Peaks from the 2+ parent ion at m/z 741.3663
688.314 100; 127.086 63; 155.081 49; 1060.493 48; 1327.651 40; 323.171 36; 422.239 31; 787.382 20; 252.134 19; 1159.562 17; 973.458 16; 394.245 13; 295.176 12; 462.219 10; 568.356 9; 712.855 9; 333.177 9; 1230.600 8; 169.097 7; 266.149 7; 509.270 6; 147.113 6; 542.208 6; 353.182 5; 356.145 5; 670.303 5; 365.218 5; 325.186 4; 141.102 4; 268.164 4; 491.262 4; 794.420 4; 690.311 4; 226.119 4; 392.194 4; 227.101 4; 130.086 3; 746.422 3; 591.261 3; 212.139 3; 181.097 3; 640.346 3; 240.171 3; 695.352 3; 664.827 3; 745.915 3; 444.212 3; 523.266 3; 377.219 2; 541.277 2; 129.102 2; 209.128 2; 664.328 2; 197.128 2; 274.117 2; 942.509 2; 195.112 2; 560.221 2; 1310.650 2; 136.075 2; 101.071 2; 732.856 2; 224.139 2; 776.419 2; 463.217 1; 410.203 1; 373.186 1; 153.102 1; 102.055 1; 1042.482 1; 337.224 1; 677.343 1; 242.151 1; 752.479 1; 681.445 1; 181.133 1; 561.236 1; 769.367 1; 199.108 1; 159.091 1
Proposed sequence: GPPAVSWVPEEGEK
Chance of being right: 99%
Next best: none in contention
Elemental formula: C67H100N16O22
Error: -1.2 ppm
Matched intensity: 89%
Bond coverage: 12 of 13
Protein match: Sodium- and chloride-dependent betaine transporter (SLC6A12, P48065)
Location: 11-24
Neutral mass: 1480.718 Da
Fragment ions: 688.31 y6, 127.09 a2, 155.08 b2, 1060.49 y9, 1327.65 y12, 323.17 b4, 422.24 b5, 787.38 y7, 252.13 b3, 1159.56 y10, 973.46 y8, 394.25 a5, 295.18 a4, 462.22 y4, 712.86 y13^2, 333.18 y3, 1230.60 y11, 169.10 int(PA), 266.15 int(PPA), 509.27 b6, 147.11 y1, 542.21 int(PEEGE), 356.15 int(PEE), 670.30 y6-H2O, 365.22 int(PPAV), 141.10 int(PA-CO), 268.16 int(PAV), 491.26 b6-H2O, 794.42 b8, 227.10 int(PE), 130.09 y1-NH3, 591.26 y5, 640.35 int(PAVSWV), 695.35 b7, 664.83 y12^2 isotope, 444.21 y4-H2O, 541.28 int(PAVSW), 129.10 y1-H2O, 664.33 y12^2, 197.13 int(VP), 274.12 int(SW), 195.11 int(PP), 732.86 prec-NH3^2, 224.14 a3, 373.19 int(VSW), 102.06 imm(E), 1042.48 y9-H2O, 677.34 b7-H2O, 769.37 y7-H2O, 199.11 int(PE-CO), 159.09 imm(W)

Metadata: The sample was taken from Homo sapiens. Sample conditions: method: Q Exactive, LC-MS/MS. The peptide ions were fragmented by HCD.